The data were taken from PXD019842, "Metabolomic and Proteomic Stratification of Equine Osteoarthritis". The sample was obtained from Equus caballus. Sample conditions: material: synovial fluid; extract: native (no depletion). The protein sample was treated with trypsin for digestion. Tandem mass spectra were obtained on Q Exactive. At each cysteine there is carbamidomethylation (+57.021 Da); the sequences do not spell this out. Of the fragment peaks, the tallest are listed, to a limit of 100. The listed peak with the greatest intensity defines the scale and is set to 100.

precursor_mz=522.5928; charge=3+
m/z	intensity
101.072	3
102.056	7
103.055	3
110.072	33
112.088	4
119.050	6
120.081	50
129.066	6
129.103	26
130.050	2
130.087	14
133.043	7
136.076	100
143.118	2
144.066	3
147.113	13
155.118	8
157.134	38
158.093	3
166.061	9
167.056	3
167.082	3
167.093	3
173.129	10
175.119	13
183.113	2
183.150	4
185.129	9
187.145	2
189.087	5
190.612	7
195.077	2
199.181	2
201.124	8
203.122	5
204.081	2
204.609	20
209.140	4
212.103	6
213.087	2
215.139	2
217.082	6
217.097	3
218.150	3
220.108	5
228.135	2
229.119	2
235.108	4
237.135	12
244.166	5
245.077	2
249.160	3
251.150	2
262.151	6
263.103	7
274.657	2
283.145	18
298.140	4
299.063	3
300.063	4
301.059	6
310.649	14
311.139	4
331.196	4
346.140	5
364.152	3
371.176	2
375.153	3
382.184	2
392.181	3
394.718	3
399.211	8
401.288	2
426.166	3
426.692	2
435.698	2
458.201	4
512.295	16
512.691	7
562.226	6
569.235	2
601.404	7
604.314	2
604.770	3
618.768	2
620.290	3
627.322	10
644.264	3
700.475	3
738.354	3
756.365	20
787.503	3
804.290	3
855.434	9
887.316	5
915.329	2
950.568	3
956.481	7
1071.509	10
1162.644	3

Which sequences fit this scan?
ALYFDTVEDIHSR
Conf.: 0.99

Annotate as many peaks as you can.
y1+ 175.12
y2+ 262.15
y3+ 399.21
y4+ 512.30
y5+ 627.32
y6+ 756.37
y7+ 855.43
y8+ 956.48
y9+ 1071.51
b2+ 185.13
y1-NH3+ 158.09
y3-NH3+ 382.18
y6-H2O+ 738.35
a2+ 157.13
int TV-CO 173.13
int TV-H2O 183.11
int DT-CO 189.09
int TV 201.12
int DT 217.08
int VE 229.12
int FD-CO 235.11
int ED 245.08
int IH 251.15
int FD 263.10
int YF-CO 283.15
int YF 311.14
int FDT-H2O 346.14
int FDT 364.15
int YFD 426.17
imm(E) 102.06
imm(H) 110.07
imm(R-NH3) 112.09
imm(F) 120.08
imm(Y) 136.08